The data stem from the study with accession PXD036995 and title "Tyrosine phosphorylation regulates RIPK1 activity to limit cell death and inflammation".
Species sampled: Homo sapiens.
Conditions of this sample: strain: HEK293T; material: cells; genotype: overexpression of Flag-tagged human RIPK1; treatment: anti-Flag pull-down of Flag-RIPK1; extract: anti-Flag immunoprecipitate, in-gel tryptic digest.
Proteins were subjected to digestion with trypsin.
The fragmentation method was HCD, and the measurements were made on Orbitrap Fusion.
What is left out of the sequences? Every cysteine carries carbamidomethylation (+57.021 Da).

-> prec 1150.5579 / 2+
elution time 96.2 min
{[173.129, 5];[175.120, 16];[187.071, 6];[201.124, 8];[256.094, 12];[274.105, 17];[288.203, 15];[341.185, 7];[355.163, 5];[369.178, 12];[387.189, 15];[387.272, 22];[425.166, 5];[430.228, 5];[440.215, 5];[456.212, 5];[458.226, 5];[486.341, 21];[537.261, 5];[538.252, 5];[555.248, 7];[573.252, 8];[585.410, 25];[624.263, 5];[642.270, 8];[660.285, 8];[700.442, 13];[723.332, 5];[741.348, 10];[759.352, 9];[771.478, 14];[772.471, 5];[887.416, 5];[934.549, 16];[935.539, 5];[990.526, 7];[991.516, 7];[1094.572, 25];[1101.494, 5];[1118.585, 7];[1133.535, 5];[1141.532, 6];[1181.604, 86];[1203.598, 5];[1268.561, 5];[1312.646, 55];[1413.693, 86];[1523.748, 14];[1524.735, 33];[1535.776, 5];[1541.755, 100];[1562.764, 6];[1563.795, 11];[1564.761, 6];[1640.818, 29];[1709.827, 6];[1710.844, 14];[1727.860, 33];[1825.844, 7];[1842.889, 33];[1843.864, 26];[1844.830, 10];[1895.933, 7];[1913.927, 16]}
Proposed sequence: GESLADSVQTMSCYADVVVLR 0.99
Chemical formula: C96H158N26O35S2
Calculated mass: 2299.0824 Da
Error: +8.2 ppm
Share of listed intensity explained: 84%
Backbone bonds with an ion: 19 of 20
From protein: Multifunctional protein CAD (CAD, P27708)
Organism: Homo sapiens
Measured neutral mass: 2299.101 Da
Order not fixed by the main ion series: G1-E2
Peak assignments: 173.129 is internal SL-CO | 175.120 is y1 | 187.071 is b2 | 201.124 is internal SL | 256.094 is b3-H2O | 274.105 is b3 | 288.203 is y2 | 369.178 is b4-H2O | 387.189 is b4 | 387.272 is y3 | 430.228 is a5 | 440.215 is b5-H2O | 458.226 is b5 | 486.341 is y4 | 555.248 is b6-H2O | 573.252 is b6 | 585.410 is y5 | 642.270 is b7-H2O | 660.285 is b7 | 700.442 is y6 | 741.348 is b8-H2O | 759.352 is b8 | 771.478 is y7 | 887.416 is b9 | 934.549 is y8 | 1094.572 is y9 | 1101.494 is b11-H2O | 1181.604 is y10 | 1312.646 is y11 | 1413.693 is y12 | 1523.748 is y13-H2O | 1524.735 is y13-NH3 | 1541.755 is y13 | 1640.818 is y14 | 1709.827 is y15-H2O | 1710.844 is y15-NH3 | 1727.860 is y15 | 1825.844 is y16-NH3 | 1842.889 is y16 | 1913.927 is y17